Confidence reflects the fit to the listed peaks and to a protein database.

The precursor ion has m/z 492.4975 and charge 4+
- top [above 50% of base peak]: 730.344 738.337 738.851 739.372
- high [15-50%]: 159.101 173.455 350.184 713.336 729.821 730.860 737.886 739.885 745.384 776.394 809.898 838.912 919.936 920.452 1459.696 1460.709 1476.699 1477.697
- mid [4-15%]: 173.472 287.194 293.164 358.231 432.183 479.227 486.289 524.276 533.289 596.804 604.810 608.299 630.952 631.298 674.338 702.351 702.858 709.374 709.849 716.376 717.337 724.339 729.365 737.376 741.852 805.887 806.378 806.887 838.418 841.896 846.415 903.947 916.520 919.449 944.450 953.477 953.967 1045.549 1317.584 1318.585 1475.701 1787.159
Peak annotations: 287.194 = z(2), 293.164 = c(2), 350.184 = c(3), 358.231 = z(3), 479.227 = c(4), 486.289 = z(4), 596.804 = z(11)²⁺, 713.336 = c(13)²⁺, 741.852 = c(14)²⁺, 745.384 = z(14)²⁺, 776.394 = c(7), 805.887 = c(15)²⁺, 809.898 = z(15)²⁺, 838.418 = z(16)²⁺, 919.449 = c(17)²⁺
Peptide: M[Oxidation]KGETPVNSTM[Oxidation]SIGQARK (confidence 99%)
Theoretical neutral mass: 1965.9612 Da
Share of listed intensity explained: 18%
Backbone bonds with an ion: 9 of 17
Protein: Guanine nucleotide-binding protein G(I)/G(S)/G(O) subunit gamma-3 (Gng3, P63216)
Measured neutral mass: 1965.961 Da

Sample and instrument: Taxon: Mus musculus. The enzyme used for digestion was trypsin. How were the spectra acquired? On LTQ Orbitrap Elite, using ETD.